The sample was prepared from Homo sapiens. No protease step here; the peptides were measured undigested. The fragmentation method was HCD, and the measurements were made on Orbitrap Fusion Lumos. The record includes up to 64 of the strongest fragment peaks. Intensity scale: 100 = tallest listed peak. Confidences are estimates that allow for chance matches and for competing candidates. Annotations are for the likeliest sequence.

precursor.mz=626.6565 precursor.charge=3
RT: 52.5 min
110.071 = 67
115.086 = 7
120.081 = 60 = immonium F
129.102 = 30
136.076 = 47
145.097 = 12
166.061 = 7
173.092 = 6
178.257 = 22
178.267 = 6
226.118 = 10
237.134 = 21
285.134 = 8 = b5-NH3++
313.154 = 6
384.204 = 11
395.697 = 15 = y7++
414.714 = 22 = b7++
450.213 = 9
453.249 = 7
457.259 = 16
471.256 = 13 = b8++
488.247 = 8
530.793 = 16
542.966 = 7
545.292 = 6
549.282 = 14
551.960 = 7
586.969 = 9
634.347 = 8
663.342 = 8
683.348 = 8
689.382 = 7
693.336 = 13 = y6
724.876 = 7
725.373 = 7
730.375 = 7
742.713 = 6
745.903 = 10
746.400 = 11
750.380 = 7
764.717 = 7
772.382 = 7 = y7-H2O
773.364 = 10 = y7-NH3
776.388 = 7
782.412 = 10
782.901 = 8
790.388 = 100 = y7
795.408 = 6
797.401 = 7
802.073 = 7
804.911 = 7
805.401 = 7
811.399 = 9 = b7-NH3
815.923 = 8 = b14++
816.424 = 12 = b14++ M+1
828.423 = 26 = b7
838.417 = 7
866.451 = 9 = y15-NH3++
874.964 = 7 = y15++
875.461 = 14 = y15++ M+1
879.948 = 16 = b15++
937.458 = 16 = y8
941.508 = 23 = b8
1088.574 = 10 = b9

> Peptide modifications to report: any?
Yes, the peptide is modified: acetylation on the N-terminus.

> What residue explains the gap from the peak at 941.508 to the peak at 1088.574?
A residue mass of 147.068, that of phenylalanine (F), matches the observed gap of 147.066.

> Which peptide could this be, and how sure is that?
[Acetyl]-SGKDRIEIFPSRMAQT
Match confidence: near certain, 99%
Next best: -